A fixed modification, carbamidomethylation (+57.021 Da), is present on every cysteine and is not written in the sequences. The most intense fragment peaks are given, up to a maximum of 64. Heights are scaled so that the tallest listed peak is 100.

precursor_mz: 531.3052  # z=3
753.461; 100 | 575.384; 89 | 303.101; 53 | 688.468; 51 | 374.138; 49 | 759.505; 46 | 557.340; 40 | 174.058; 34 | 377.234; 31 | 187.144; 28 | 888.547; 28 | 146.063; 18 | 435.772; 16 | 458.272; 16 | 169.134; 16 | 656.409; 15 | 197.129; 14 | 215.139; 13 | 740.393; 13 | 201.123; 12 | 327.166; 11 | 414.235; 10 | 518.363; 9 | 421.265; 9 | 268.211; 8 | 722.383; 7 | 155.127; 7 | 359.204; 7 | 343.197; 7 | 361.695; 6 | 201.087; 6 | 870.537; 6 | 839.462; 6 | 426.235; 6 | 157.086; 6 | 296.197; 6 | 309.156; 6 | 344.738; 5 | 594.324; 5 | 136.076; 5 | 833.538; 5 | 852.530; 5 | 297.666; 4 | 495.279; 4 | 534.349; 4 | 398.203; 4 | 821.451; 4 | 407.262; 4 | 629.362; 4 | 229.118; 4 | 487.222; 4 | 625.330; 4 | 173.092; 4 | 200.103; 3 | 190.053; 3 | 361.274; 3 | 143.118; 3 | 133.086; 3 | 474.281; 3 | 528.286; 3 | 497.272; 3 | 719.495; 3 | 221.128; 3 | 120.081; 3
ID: TIQAPTQVPVVVSPR [0.90]
Calculated mass: 1590.9093 Da
Share of listed intensity explained: 39%
Measured neutral mass: 1590.894 Da
Residues whose order the peaks leave open: T1-I2, P5-Q7, S13-R15
Marked peaks: a2+ = 187.14, b2-H2O+ = 197.13, b2+ = 215.14, y4-NH3++ = 221.13, int(VPV) = 296.20, int(PTQ-H2O) = 309.16, int(PTQ) = 327.17, b3+ = 343.20, y3+ = 359.20, y7++ = 377.23, int(QAPT) = 398.20, b4+ = 414.24, int(PTQV) = 426.24, y4+ = 458.27, y5+ = 557.34, b6-H2O+ = 594.32, y6+ = 656.41, b7-H2O+ = 722.38, b7+ = 740.39, y7+ = 753.46, b8-H2O+ = 821.45, b8+ = 839.46, y8+ = 852.53

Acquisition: The sample was sourced from Homo sapiens. Conditions of this sample: strain: A549; material: cells; treatment: TNF-alpha; extract: diGly ubiquitin remnant enrichment, SCX fractionation; method: SILAC labelling; fraction: 1. Proteolysis: trypsin. The method of fragmentation was HCD.